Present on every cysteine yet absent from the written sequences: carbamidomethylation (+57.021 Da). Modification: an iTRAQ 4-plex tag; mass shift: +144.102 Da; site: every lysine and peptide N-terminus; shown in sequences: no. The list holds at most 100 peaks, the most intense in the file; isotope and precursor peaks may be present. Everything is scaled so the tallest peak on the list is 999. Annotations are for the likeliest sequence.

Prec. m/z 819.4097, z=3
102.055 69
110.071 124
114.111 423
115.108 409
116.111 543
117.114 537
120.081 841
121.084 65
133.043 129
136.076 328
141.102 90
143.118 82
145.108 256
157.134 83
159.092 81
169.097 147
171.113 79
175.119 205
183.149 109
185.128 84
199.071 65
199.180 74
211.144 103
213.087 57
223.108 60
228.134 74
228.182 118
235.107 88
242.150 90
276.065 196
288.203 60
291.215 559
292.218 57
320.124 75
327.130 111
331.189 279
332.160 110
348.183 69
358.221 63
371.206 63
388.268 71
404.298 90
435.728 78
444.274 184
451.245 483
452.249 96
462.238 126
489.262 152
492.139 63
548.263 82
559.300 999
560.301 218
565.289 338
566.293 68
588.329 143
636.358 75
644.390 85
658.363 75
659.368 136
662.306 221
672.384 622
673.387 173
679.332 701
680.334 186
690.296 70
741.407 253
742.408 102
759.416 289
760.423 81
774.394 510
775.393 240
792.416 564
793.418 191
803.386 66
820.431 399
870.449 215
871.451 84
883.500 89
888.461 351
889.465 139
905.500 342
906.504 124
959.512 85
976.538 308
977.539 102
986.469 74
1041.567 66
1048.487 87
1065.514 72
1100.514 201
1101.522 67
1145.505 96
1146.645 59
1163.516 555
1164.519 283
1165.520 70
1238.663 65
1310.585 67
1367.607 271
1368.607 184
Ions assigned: 291.22 y1, 451.25 y2, 565.29 y3, 679.33 y4, 792.42 y5, 905.50 y6, 976.54 y7, 1146.65 y9, 331.19 b1, 444.27 b2, 559.30 b3, 672.38 b4, 759.42 b5, 888.46 b6, 1048.49 b7, 1163.52 b8, 1310.59 b9, 1367.61 b10, 548.26 y3-NH3, 662.31 y4-NH3, 959.51 y7-NH3, 741.41 b5-H2O, 870.45 b6-H2O, 1145.51 b8-H2O, 644.39 a4, 143.12 int. GL-CO, 157.13 int. LA-CO, 171.11 int. GL, 185.13 int. LA, 228.13 int. LN, 242.15 int. GLA, 276.07 int. CD, 320.12 int. DFG, 492.14 int. SECD, 102.06 E immonium, 120.08 F immonium, 133.04 C(cam) immonium, 159.09 W immonium, 145.11 whole tag, 114.11 reporter ion, 115.11 reporter ion, 116.11 reporter ion, 117.11 reporter ion, 121.08 F immonium iso1, 292.22 y1 iso1, 452.25 y2 iso1, 560.30 b3 iso1, 566.29 y3 iso1, 673.39 b4 iso1, 680.33 y4 iso1, 742.41 b5-H2O iso1, 760.42 b5 iso1, 793.42 y5 iso1, 871.45 b6-H2O iso1, 889.47 b6 iso1, 906.50 y6 iso1, 977.54 y7 iso1, 1164.52 b8 iso1, 1165.52 b8 iso2, 1368.61 b10 iso1
Rank 1: WIDLSECDFGLALLNNCK (secure, 99%)
Mods: only the fixed ones
Elemental formula: C103[13C]6H170N26[15N]2O32S2
Theoretical neutral mass: 2455.2119 Da
Cleavages seen: 17 of 17
Protein: Alpha-mannosidase 2C1 (Man2c1, Q91W89)
Residues: 854-871
Protein's organism: Mus musculus

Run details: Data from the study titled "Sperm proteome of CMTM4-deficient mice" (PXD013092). Sample organism: Mus musculus. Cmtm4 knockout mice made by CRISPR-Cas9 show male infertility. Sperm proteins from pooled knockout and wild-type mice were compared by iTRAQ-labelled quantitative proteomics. Experimental condition: material: sperm; itraq mix: Cmtm4 knockout and wild type. Peptides were produced with trypsin as the protease. Recorded on Q Exactive.